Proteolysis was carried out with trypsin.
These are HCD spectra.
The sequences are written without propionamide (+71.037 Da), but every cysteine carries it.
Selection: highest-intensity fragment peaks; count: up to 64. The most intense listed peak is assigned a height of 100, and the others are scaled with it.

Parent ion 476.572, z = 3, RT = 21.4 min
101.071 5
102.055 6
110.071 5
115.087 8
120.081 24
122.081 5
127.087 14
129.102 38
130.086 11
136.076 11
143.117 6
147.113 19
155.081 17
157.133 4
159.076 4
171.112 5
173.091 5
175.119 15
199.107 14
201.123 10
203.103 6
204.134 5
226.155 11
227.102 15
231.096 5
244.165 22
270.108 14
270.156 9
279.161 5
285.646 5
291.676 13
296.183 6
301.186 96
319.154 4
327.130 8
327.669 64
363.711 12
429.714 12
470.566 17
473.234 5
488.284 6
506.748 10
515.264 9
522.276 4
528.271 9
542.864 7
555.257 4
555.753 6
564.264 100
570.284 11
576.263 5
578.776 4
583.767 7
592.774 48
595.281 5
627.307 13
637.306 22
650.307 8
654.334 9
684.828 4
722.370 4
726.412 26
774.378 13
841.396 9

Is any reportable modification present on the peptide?
No.

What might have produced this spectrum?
{"RRPEDFGPGDGPK": 0.99}

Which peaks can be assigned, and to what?
147.113: y1
244.165: y2
301.186: y3
473.234: y5
570.284: y6
285.646: y6^2
627.307: y7
774.378: y8
270.156: b4^2
654.334: b5
327.669: b5^2
429.714: b7^2
506.748: b9^2
564.264: b10^2
592.774: b11^2
129.102: y1-H2O
130.086: y1-NH3
226.155: y2-H2O
296.183: b2-NH3
522.276: b4-NH3
637.306: b5-NH3
319.154: b5-NH3^2
841.396: b7-NH3
555.257: b10-H2O^2
555.753: b10-NH3^2
583.767: b11-H2O^2
470.566: parent-H2O^3
127.087: int. GP-CO
155.081: int. GP
199.107: int. PE-CO
227.102: int. PE
270.108: int. PGD
327.130: int. GPGD
102.055: imm(E)
120.081: imm(F)